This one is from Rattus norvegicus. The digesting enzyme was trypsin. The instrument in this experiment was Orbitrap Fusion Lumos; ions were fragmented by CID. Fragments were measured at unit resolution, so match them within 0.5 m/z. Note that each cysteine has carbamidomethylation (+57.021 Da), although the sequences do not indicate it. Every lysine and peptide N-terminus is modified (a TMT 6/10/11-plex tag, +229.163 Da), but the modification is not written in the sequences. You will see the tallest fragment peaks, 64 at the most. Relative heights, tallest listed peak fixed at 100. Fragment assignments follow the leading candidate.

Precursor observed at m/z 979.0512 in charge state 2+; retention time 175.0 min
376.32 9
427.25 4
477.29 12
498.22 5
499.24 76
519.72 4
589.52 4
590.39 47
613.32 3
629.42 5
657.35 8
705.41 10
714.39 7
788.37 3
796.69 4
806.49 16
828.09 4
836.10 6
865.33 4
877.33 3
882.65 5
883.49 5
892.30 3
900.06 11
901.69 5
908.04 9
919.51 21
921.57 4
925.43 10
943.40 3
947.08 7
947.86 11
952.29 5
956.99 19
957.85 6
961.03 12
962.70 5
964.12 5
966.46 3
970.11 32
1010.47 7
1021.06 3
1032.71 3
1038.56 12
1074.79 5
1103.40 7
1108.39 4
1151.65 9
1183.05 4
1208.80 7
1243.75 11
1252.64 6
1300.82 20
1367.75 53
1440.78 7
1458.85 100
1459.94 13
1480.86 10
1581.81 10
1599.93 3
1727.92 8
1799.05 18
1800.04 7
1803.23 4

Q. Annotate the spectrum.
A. 376.32 y1, 477.29 y2, 590.39 y3, 705.41 y4, 806.49 y5, 919.51 y6, 1032.71 y7, 1243.75 y9, 1300.82 y10, 1458.85 y12, 836.10 y14^2, 499.24 b3, 657.35 b5, 714.39 b6, 925.43 b8, 1038.56 b9, 1151.65 b10, 1252.64 b11, 1367.75 b12, 1480.86 b13, 1581.81 b14, 901.69 y6-H2O, 1440.78 y12-H2O, 629.42 a5, 1010.47 a9, 970.11 p-H2O^2, 1459.94 y12 M+1

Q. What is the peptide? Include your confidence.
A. GPDGTGPNILTDITK
Chance of being right: 99%

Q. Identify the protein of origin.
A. Elongation factor 2 (Eef2, P05197), residues 653 to 667; it is shared, with other genes numbering 1.